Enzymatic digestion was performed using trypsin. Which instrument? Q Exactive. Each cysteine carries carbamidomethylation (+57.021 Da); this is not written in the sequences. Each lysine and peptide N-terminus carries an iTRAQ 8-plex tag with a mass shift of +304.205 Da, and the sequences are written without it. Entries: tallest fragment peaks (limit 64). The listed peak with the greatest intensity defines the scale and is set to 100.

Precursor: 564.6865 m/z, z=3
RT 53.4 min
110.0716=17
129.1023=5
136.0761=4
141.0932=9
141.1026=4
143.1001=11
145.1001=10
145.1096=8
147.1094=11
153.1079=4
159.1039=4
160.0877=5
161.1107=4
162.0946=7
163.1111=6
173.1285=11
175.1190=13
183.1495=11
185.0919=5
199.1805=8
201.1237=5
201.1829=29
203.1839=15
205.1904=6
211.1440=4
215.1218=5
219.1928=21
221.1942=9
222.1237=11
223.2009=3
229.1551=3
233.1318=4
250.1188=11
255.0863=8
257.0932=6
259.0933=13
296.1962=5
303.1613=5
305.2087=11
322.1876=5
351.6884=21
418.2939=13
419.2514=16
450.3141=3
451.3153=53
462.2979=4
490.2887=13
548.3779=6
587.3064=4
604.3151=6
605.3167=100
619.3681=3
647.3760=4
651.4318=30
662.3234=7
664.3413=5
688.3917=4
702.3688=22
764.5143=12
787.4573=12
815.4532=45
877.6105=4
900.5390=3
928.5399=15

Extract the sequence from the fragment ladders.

At charge 3+, a precursor m/z of 564.6865 gives a neutral mass of 1691.038 Da.

y series read C-terminus first; origin at water plus a proton (19.018):
y1 451.3153: +432.2975 = K(+304.21)
y3 651.4318: +200.1165 = a gap consistent with L/I + S, or T + V
y4 764.5143: +113.0825 = L/I
Step from the last y ion to MH+: 927.53 = unidentified residues

Stepping through the b ions from the N-terminus, beginning from a proton (1.007):
b1 419.2514: +418.2441 = N with the terminal +304.21
b2 490.2887: +71.0373 = A
b3 605.3167: +115.0280 = D
b4 702.3688: +97.0521 = P
b5 815.4532: +113.0844 = L/I
b6 928.5399: +113.0867 = L/I

From these steps alone: NADPLLL[200.1165]K. L = Leu or Ile.

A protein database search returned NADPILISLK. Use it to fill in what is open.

- SL: calculated 200.116, observed 200.1165
Peptide mass: 1691.044 Da (calculated).

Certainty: very strong
Annotated peaks: 605.3167 is b3 | 451.3153 is y1 | 815.4532 is b5 | 651.4318 is y3 | 702.3688 is b4 | 419.2514 is b1 | 928.5399 is b6 | 490.2887 is b2 | 764.5143 is y4 | 787.4573 is a5 | 305.2087 is cleaved tag | 183.1495 is PI-CO internal | 173.1285 is IS-CO internal | 201.1237 is IS internal | 211.1440 is PI internal | 587.3064 is b3-H2O | 462.2979 is a2 | 900.5390 is a6